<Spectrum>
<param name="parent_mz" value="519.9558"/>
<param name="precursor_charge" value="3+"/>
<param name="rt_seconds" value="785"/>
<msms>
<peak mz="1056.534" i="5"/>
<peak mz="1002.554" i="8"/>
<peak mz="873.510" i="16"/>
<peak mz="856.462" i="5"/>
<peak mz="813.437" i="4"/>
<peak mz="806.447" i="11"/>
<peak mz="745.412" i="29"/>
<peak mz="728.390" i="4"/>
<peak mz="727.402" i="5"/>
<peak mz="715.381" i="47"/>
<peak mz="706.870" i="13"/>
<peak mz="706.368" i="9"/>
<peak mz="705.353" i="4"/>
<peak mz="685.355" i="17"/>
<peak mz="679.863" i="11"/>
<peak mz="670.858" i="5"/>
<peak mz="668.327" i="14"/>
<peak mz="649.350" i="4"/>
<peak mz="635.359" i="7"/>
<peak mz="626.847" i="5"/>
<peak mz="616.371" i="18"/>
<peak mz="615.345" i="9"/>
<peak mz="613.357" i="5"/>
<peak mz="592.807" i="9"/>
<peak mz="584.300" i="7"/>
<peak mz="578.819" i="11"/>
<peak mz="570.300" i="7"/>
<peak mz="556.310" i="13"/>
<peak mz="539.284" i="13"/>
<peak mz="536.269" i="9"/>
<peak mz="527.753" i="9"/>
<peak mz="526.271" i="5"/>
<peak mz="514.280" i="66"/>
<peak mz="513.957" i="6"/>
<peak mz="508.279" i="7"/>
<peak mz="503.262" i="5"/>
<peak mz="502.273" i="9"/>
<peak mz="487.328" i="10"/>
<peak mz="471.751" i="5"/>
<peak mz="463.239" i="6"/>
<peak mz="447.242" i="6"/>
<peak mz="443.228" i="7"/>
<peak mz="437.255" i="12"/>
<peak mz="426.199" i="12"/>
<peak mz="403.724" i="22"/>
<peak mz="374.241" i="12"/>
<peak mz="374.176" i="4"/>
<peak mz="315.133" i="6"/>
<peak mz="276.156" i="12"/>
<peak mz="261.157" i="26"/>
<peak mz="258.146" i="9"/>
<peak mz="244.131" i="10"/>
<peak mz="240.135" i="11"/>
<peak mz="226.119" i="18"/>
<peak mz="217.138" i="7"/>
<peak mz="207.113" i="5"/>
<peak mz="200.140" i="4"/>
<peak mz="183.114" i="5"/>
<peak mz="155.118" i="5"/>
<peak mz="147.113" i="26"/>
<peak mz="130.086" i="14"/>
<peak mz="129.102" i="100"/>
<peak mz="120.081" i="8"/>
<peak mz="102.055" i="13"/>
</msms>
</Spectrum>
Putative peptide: KAENLEKEELLNK (prob. 99%)
Mods: none
Chemical formula: C67H116N18O24
Monoisotopic mass: 1556.8410 Da
Cleavages seen: 12 of 12
Source protein: 2-oxoglutarate oxidoreductase beta subunit (korB, Q6LXN3)
Position in protein: 230-242
Species: Methanococcus maripaludis
Neutral mass: 1556.846 Da
Order not shown by the fragments: none
Marked peaks:
102.06 → immonium E
129.10 → y1-H2O
130.09 → y1-NH3
147.11 → y1
183.11 → b2-NH3
200.14 → b2
240.14 → internal-EK-H2O
244.13 → y2-NH3
258.15 → internal-EK
261.16 → y2
315.13 → internal-AEN
374.24 → y3
426.20 → b4-NH3
437.26 → y7++
443.23 → b4
463.24 → b8-NH3++
471.75 → b8++
487.33 → y4
513.96 → precursor-H2O+++
514.28 → precursor-NH3+++
527.75 → b9-NH3++
536.27 → b9++
539.28 → b5-NH3
556.31 → b5
584.30 → b10-NH3++
592.81 → b10++
615.35 → y10++
616.37 → y5
649.35 → b11++
668.33 → b6-NH3
670.86 → y11-H2O++
679.86 → y11++
685.36 → b6
706.37 → b12++
706.87 → y12-NH3++
715.38 → y12++
727.40 → y6-H2O
728.39 → y6-NH3
745.41 → y6
813.44 → b7
873.51 → y7
1002.55 → y8

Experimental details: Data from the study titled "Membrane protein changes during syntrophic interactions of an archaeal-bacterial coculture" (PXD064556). Species in the dataset: Nitratidesulfovibrio vulgaris str. Hildenborough and Methanococcus maripaludis S2. Cleaved with trypsin. Instrument: Orbitrap Exploris 480, HCD.